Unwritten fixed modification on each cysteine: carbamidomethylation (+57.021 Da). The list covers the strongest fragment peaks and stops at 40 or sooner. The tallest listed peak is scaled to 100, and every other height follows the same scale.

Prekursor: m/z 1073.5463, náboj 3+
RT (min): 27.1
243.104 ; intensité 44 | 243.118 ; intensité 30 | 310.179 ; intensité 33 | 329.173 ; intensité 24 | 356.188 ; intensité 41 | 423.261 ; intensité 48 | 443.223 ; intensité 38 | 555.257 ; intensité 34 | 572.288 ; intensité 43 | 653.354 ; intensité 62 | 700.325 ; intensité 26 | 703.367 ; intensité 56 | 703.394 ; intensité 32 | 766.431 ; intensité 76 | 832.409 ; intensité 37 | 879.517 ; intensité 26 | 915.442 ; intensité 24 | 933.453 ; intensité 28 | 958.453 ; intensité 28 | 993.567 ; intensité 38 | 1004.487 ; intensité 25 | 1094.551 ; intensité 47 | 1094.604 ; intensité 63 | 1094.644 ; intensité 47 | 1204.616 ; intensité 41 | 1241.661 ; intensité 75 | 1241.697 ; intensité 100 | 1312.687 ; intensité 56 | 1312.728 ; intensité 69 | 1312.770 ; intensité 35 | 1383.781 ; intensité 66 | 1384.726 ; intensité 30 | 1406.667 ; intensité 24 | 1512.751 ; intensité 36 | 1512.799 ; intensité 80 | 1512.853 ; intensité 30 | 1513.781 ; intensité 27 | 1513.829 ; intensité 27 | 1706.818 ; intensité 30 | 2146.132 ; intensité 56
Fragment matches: b_2 243.104 | y_2 310.179 | b_3 356.188 | y_3 423.261 | b_4 443.223 | b_5-H2O 572.288 | y_5 653.354 | b_6 703.367 | y_6 766.431 | b_7 832.409 | y_7 879.517 | b_8-H2O 915.442 | b_8 933.453 | y_8 993.567 | y_9 1094.604 | b_11 1204.616 | y_10 1241.661 | y_11 1312.728 | b_13 1406.667 | y_13 1512.799 | b_16 1706.818
Suggested sequence: NQLSFIETSALDSSNVEAAFTNILTEIYK, probability 99%
Elemental formula: C143H224N34O50
Calculated monoisotopic mass: 3217.6031 Da
Cleavages seen: 18 of 28
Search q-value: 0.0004
Measured neutral mass: 3217.617 Da

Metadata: This one is from Strongyloides stercoralis. Conditions of this sample: material: infective third-stage larvae (iL3); time: 3 days agar plate culture; extract: RapiGest SF in TEAB lysate, tryptic digest. Digestion protease: trypsin. The instrument used was TripleTOF 5600.